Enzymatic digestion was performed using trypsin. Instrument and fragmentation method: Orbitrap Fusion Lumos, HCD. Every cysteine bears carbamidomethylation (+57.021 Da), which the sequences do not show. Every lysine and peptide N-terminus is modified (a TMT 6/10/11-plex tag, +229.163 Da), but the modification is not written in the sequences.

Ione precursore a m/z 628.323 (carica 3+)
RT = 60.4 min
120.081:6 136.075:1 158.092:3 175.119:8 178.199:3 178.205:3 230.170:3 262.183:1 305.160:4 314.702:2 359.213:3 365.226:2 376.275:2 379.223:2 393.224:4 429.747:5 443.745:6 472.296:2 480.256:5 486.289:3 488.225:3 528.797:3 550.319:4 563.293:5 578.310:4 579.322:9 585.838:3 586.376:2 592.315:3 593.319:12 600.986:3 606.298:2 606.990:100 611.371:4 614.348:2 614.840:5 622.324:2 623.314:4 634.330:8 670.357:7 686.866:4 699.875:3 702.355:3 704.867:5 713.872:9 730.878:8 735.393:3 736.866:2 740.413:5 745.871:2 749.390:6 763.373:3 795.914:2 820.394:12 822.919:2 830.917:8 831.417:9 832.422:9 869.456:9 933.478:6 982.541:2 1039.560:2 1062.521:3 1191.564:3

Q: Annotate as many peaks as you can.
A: {"imm. F": 120.081, "y1-NH3": 158.092, "y1": 175.119, "intact tag": 230.170, "y2-NH3": 305.160, "b3++": 314.702, "b1": 359.213, "b4++": 379.223, "y3": 393.224, "b5++": 443.745, "b2": 472.296, "y4": 480.256, "b7++": 528.797, "y5-CH4SO": 563.293, "b8++": 593.319, "precursor-CH4SO+++": 606.990, "b3-NH3": 611.371, "precursor-H2O+++": 622.324, "y6-CH4SO": 634.330, "b10++": 702.355, "b11-H2O++": 736.866, "b4-NH3": 740.413, "b11++": 745.871, "y7-CH4SO": 763.373, "y8-CH4SO": 820.394, "b5-NH3": 869.456, "y9-CH4SO": 933.478, "b6-NH3": 982.541, "b7-NH3": 1039.560, "y10-CH4SO": 1062.521, "y11-CH4SO": 1191.564}

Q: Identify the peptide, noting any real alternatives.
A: ELREELGEAM[Oxidation]SAFR
Assignment confidence: 99%

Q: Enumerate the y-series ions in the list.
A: y1, y3 and y4.

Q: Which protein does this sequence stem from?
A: U8 snoRNA-decapping enzyme (Nudt16, Q6P3D0), residues 76 to 89.

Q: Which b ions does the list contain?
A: b1, b2, b3, b4, b5, b7, b8, b10 and b11.

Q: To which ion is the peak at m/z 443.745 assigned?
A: m/z 443.745, ion b5++, the first 5 residues (ELREE), charge 2+.